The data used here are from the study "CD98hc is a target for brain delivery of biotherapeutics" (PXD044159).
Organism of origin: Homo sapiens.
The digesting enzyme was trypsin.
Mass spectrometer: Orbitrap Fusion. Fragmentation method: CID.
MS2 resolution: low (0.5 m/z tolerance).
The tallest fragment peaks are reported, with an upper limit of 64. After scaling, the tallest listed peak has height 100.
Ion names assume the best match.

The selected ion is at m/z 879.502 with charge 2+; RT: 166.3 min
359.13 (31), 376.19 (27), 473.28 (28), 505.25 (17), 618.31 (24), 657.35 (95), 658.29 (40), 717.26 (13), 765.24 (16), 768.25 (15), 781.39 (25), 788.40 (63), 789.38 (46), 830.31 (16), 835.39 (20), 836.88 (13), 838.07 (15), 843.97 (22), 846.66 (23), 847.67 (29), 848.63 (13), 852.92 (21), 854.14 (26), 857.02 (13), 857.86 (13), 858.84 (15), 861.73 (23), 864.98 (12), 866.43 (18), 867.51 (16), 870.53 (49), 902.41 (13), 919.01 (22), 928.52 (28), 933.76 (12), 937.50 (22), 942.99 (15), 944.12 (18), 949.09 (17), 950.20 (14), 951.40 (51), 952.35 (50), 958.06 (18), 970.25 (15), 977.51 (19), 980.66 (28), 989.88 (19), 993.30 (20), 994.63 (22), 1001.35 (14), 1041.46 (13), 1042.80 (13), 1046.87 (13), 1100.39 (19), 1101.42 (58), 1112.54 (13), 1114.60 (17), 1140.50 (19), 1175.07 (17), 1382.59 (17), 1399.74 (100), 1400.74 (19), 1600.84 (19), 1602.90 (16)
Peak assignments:
m/z 376.19: y(1) +K(+229.16)
m/z 505.25: y(2) +E
m/z 618.31: y(3) +I
m/z 781.39: y(4) +Y
m/z 928.52: y(5) +F
m/z 1041.46: y(6) +L
m/z 1399.74: y(9) +PFN
m/z 359.13: b(1) +(+229.16)-E
m/z 717.26: b(4) +PFN
m/z 830.31: b(5) +L
m/z 977.51: b(6) +F
m/z 1140.50: b(7) +Y
m/z 1382.59: b(9) +IE
m/z 1112.54: a(7)
m/z 870.53: prec-H2O^2
m/z 1400.74: y(9)+i
Leading candidate: (+229.16)-EPFNLFYIEK(+229.16) - 99%
PTMs: a TMT 6/10/11-plex tag on the N-terminus and a TMT 6/10/11-plex tag on K10; Calculated mass: 1756.9806 Da; Explained intensity: 27%; Cleavages seen: 7 of 9; Source protein: Desmocollin-1 (DSC1, Q08554); Residues: 180-189; Species: Homo sapiens; Precursor neutral mass: 1756.989 Da; Order not fixed by the main ion series: P2-N4